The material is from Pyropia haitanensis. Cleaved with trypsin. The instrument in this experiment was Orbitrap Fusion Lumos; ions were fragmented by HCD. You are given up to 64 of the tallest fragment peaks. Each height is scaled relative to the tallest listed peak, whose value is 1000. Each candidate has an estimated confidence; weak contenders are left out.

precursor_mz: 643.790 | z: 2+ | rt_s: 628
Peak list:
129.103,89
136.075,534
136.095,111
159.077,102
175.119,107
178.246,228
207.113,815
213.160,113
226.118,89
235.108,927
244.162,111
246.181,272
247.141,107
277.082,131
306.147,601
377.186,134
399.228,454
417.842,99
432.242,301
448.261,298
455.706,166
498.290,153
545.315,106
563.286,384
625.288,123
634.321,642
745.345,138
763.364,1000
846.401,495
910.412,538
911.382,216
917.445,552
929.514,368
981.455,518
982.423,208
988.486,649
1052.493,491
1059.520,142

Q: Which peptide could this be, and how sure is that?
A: YAAAM[Oxidation]EADSVSR (very strong)

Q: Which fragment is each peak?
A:
- immonium Y, 136.075
- y1, 175.119
- a2, 207.113
- b2, 235.108
- b3, 306.147
- b4, 377.186
- y4, 448.261
- y8++, 455.706
- y5, 563.286
- y6, 634.321
- y7-H2O, 745.345
- y7, 763.364
- y8-CH4SO, 846.401
- y8, 910.412
- y9-CH4SO, 917.445
- y9, 981.455
- y10, 1052.493
- y11-CH4SO, 1059.520

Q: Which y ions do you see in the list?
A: y1, y4, y5, y6, y7, y8, y9 and y10.

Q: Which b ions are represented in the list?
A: b2, b3 and b4.

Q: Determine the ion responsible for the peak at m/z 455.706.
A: m/z: 455.706 | Ion: y8++ | Description: the last 8 residues (MEADSVSR), charge 2+

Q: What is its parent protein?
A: Uncharacterized protein (I4F81_004754, A0ACC3BWU8, Pyropia yezoensis), residues 606 to 617.